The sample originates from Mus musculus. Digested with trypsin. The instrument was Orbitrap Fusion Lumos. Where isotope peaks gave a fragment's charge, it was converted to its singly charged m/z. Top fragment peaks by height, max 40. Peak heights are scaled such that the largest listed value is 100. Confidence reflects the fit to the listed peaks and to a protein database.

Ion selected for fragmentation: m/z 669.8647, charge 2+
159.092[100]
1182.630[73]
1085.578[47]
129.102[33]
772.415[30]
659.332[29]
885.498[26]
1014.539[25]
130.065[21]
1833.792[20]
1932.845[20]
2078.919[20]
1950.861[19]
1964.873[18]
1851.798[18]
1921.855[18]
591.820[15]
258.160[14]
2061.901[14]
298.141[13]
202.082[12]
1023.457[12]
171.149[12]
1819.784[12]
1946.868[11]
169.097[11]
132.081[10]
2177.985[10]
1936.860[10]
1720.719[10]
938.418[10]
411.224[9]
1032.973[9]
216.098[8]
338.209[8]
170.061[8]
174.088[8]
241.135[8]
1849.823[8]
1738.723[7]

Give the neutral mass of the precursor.
A neutral mass of 1337.715 Da follows from (m/z − 1.00728) × 2.

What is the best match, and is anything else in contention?
* (cam)-VPAELIC(cam)LNPR 85%

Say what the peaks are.
ion	m/z
a1	129.102
internal PAE	298.141
internal PAEL	411.224
y10^2	591.820
y5	659.332
y6	772.415
y7	885.498
y8	1014.539
y9	1085.578
y10	1182.630

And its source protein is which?
WD repeat-containing protein 46 (Wdr46, Q9Z0H1), residues 508 to 518.

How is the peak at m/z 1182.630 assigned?
The peak at m/z 1182.630 comes from y10, that is, the last 10 residues (PAELICLNPR), charge 1+.